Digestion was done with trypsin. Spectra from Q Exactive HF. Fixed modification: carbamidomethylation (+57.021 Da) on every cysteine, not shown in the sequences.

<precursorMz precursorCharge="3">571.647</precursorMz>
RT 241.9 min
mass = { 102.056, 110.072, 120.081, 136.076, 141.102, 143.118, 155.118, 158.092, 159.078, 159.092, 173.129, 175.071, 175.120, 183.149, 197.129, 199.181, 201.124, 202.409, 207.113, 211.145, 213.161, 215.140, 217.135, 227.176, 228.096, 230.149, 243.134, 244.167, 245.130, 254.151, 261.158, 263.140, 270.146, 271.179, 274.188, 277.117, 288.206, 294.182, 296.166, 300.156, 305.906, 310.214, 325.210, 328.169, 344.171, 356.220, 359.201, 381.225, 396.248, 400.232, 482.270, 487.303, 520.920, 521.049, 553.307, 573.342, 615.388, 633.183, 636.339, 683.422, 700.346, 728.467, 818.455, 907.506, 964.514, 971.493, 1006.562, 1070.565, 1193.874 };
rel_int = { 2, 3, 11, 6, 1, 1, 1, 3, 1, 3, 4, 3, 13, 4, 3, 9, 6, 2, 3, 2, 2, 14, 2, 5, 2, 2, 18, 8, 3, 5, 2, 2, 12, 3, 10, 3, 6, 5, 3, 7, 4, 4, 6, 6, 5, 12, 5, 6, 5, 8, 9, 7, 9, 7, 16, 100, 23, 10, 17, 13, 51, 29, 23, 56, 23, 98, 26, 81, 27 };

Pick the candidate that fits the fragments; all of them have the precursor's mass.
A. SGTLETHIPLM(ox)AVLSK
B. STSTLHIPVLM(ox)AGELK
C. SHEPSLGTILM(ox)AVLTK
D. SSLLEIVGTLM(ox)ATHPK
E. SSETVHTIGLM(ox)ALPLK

Option D, SSLLEIVGTLM(ox)ATHPK. Matched b and y ions: 0 for A, 0 for B, 0 for C, 8 for D and 1 for E.

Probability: 99%
What each peak is: y(9) at 971.493, y(10) at 1070.565, y(6) at 700.346, y(10)-64 at 1006.562, y(5) at 553.307, b(3)-18 at 270.146, int LLE at 356.220, y(4) at 482.270, y(2) at 244.167, y(3) at 381.225, b(2) at 175.071, Imm-H at 110.072, Imm-E at 102.056